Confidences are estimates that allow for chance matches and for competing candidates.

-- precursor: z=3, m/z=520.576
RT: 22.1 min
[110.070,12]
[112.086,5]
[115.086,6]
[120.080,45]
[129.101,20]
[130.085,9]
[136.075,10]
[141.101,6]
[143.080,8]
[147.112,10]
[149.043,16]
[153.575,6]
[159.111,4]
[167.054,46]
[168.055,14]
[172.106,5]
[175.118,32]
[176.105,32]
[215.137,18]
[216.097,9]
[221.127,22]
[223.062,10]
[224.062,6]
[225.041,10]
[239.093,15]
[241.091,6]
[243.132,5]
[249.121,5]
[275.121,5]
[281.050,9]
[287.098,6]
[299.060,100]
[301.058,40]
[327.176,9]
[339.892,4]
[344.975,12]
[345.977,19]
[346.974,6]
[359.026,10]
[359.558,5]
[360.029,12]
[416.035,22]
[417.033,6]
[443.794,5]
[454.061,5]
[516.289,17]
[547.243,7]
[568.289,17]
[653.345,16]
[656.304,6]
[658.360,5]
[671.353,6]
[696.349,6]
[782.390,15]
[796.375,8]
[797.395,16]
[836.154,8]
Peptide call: FTSGGNDVEHGQVGR 0.90
PTMs: none
Monoisotopic mass: 1558.7124 Da
Share of listed intensity explained: 24%
Bonds covered: 5 of 14
Identified fragments: 175.118 (y1 +R), 516.289 (y5), 653.345 (y6 +H), 327.176 (y6²⁺), 782.390 (y7 +E), 656.304 (y13²⁺), 249.121 (b2 +FT), 221.127 (a2), 287.098 (int. GND), 110.070 (imm H), 112.086 (imm R-NH3), 120.080 (imm F)

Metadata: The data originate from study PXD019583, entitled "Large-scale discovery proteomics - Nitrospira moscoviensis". The sample was sourced from Nitrospira moscoviensis. The sample: run type: fraction series; strain: M-1; genome: NZ_CP011801.1; material: cells; medium: NOB mineral salts medium with nitrite; setting: membrane bioreactor, steady state; extract: soluble protein fraction, high pH reversed-phase fractionated; fraction: high pH fraction 2. Protease used: trypsin. Acquisition was done on Q Exactive.